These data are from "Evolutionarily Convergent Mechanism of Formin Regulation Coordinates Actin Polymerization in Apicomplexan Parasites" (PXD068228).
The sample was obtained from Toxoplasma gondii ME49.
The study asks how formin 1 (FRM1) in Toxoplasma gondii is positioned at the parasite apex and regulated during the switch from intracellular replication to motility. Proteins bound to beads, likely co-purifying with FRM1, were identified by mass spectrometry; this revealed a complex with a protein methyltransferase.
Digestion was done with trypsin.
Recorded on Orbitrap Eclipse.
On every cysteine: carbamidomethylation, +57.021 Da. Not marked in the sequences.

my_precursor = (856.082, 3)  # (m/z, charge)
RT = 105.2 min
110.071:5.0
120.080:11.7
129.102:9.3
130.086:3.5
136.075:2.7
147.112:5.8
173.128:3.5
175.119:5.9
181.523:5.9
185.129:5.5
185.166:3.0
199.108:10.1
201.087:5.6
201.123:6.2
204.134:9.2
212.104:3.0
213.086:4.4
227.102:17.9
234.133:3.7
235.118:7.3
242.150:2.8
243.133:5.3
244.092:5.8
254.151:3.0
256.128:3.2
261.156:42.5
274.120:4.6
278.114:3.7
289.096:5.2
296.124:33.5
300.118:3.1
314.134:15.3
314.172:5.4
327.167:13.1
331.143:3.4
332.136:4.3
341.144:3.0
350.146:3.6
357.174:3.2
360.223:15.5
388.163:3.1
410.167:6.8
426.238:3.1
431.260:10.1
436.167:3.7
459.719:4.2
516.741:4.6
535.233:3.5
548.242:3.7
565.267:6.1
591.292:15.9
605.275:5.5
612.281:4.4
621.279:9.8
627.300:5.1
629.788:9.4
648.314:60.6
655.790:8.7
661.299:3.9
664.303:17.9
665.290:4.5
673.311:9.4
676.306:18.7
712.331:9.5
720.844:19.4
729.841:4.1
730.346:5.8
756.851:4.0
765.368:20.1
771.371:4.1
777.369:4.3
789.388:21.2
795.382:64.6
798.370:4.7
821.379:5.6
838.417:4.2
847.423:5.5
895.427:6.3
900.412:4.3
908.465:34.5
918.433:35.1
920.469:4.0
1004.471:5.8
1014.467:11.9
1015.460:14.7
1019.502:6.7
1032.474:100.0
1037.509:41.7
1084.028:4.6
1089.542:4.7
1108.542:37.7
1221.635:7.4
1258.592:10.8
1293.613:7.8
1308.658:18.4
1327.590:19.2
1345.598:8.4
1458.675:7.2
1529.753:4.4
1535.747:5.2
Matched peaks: 110.071 imm. H, 120.080 imm. F, 129.102 y1-H2O, 130.086 y1-NH3, 147.112 y1, 173.128 SL-CO internal, 185.129 AL internal, 199.108 PT internal, 201.087 AE internal, 201.123 SL internal, 204.134 y2, 212.104 NP internal, 213.086 PD internal, 227.102 PE internal, 235.118 b2, 242.150 GAL internal, 243.133 LE internal, 244.092 EN internal, 256.128 PTG internal, 261.156 y3, 289.096 GCA internal, 296.124 DPT-H2O internal, 314.134 DPT internal, 314.172 ALE internal, 327.167 PTGA internal, 331.143 CAV internal, 332.136 b3-H2O, 341.144 ENP internal, 350.146 b3, 360.223 y4, 388.163 GCAV internal, 431.260 y5, 436.167 FGCA internal, 459.719 b9^2, 516.741 b10^2, 548.242 b5, 565.267 b11^2, 591.292 y6, 605.275 b6, 621.279 b12-NH3^2, 627.300 PESLAE internal, 629.788 b12^2, 648.314 y7, 664.303 b13-H2O^2, 673.311 b13^2, 676.306 b7, 720.844 b14-H2O^2, 729.841 b14^2, 730.346 b14^2 isotope, 756.851 b15-NH3^2, 765.368 b15^2, 771.371 b8-H2O, 789.388 b8, 795.382 y8, 821.379 b16-NH3^2, 900.412 b9-H2O, 908.465 y9, 918.433 b9, 1014.467 b10-H2O, 1015.460 b10-NH3, 1019.502 y10-H2O, 1032.474 b10, 1037.509 y10, 1108.542 y11, 1221.635 y12, 1308.658 y13, 1327.590 b13-H2O, 1345.598 b13, 1458.675 b14
Sequence: HPDPTGALENPESLAELFGCAVGGK, probability 99%
Theoretical neutral mass: 2565.2170 Da
Intensity explained: 86%
Backbone bonds with an ion: 22 of 24
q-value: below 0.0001
From protein: DNA-directed RNA polymerase subunit (POLR1A, S8F472)
Protein positions: 497-521
Residues whose order the peaks leave open: H1-P2, P4-T5